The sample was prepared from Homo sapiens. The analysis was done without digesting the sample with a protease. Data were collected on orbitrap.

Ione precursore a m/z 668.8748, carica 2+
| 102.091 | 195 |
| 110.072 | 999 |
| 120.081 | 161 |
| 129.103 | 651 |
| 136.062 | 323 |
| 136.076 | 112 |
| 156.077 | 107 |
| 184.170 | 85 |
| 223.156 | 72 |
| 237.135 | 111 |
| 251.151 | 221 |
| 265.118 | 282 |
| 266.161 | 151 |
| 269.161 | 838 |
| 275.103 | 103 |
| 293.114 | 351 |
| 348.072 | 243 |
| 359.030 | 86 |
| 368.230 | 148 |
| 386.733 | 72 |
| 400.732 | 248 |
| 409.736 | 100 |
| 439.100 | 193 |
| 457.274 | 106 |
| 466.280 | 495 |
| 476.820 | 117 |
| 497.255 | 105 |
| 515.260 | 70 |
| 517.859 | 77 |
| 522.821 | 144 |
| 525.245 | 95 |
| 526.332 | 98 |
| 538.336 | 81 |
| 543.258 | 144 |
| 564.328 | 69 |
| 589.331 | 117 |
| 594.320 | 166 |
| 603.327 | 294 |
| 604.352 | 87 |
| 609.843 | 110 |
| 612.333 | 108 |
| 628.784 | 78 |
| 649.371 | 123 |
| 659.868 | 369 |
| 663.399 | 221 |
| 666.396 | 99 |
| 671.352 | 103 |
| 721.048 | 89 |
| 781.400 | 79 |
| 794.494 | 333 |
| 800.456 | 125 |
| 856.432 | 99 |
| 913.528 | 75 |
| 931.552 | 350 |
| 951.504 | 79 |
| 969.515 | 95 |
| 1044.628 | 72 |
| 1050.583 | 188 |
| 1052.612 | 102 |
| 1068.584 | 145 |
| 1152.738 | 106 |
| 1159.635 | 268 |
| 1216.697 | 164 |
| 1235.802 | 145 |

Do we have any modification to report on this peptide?
Negative.

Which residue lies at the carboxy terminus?
Leucine or isoleucine [L/I].

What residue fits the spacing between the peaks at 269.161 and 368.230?
The gap comes to 99.069. The residue that fits is valine (V), residue mass 99.068.

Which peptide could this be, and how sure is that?
EYIHKQGIVHL (near certain)

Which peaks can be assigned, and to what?
110.072 = imm H | 136.076 = imm Y | 237.135 = internal-VH | 251.151 = y2-H2O | 265.118 = a2 | 266.161 = internal-HK | 269.161 = y2 | 275.103 = b2-H2O | 293.114 = b2 | 368.230 = y3 | 466.280 = y8++ | 515.260 = a4 | 522.821 = y9++ | 525.245 = b4-H2O | 538.336 = y5 | 543.258 = b4 | 594.320 = b10-H2O++ | 603.327 = b10++ | 604.352 = y10++ | 649.371 = y6-NH3 | 659.868 = prec-H2O++ | 666.396 = y6 | 671.352 = b5 | 781.400 = b6-H2O | 794.494 = y7 | 856.432 = b7 | 931.552 = y8 | 951.504 = b8-H2O | 969.515 = b8 | 1044.628 = y9 | 1050.583 = b9-H2O | 1068.584 = b9